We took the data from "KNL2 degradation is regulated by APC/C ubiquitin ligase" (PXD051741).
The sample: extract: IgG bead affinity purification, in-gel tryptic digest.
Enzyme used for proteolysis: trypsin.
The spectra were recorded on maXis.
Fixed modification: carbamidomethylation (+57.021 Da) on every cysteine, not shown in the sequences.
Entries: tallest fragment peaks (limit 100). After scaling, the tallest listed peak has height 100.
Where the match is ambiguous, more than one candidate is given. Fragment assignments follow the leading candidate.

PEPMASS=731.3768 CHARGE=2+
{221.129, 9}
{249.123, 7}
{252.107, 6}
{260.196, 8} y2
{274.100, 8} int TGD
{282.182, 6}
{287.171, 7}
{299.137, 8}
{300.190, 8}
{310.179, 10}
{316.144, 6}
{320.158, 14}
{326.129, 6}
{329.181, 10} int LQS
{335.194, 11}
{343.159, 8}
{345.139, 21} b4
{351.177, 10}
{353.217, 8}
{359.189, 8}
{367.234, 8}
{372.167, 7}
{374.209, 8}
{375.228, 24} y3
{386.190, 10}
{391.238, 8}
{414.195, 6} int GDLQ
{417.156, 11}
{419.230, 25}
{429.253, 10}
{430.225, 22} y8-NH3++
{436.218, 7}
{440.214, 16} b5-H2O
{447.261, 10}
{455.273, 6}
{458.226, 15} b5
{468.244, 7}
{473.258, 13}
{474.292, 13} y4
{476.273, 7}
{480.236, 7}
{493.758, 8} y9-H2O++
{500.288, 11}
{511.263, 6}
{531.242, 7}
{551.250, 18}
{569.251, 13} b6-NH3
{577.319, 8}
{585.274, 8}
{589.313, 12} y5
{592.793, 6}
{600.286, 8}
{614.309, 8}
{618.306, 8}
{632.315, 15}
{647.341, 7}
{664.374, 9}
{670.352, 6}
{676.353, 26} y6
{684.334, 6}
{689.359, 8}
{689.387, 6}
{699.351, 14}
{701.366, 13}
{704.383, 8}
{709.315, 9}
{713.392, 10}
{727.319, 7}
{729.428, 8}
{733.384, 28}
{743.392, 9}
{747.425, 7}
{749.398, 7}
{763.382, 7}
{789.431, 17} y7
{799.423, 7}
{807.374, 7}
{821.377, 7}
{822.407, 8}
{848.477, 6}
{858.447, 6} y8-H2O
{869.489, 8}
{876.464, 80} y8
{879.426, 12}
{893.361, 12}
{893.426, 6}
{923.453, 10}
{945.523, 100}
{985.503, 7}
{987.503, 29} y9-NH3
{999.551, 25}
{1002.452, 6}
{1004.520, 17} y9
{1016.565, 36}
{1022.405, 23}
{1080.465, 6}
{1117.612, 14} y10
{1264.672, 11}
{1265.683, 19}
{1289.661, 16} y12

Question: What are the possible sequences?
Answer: ATGDLQSLSDVDLK, confident, 99%

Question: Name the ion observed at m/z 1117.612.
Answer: What appears at m/z 1117.612 is y10, namely the last 10 residues (LQSLSDVDLK), charge 1+.

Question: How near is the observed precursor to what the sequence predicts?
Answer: Referenced to the computed m/z of 731.3752, the error is +2.2 ppm.